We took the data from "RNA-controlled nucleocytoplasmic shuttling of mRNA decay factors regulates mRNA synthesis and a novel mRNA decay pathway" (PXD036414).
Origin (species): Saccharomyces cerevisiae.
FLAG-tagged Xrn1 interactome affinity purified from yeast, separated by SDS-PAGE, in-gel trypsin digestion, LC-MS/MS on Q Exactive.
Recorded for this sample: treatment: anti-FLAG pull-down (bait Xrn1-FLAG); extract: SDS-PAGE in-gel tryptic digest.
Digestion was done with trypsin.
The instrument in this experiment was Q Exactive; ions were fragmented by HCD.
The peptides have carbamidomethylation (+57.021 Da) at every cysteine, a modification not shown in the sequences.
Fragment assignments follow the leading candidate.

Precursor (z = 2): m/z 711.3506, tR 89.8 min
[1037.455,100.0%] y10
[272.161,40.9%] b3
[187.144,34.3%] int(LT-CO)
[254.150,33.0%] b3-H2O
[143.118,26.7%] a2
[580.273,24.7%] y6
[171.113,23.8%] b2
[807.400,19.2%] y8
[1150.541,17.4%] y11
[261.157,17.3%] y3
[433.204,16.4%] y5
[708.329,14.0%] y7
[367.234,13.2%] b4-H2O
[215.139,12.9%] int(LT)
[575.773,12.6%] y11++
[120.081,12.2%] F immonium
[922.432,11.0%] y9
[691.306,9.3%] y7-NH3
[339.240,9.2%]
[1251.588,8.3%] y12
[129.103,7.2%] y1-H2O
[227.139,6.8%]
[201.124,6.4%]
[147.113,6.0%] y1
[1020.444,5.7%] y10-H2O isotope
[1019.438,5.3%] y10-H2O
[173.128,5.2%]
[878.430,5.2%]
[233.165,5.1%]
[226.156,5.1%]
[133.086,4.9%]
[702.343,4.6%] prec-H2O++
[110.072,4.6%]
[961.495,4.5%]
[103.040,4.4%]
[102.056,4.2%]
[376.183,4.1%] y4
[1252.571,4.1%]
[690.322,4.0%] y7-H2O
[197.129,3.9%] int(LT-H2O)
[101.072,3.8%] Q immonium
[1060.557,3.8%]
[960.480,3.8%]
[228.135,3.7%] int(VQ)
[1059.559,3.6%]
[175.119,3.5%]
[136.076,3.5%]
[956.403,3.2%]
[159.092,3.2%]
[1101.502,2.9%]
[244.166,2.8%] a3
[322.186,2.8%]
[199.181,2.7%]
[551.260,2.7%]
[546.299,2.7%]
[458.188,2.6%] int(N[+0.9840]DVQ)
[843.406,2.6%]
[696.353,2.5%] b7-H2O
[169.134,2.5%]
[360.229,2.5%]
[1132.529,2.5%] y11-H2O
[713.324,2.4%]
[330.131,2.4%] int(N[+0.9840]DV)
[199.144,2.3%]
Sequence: GLTLN[+0.9840]DVQFGDGGK
Estimated probability: 99%
PTMs: deamidation on N5; Monoisotopic mass: 1420.6834 Da; Precursor error: +2.3 ppm; Share of listed intensity explained: 81%; Organism: Saccharomyces cerevisiae; Precursor neutral mass: 1420.687 Da; Residues the ladder does not order: G1-L2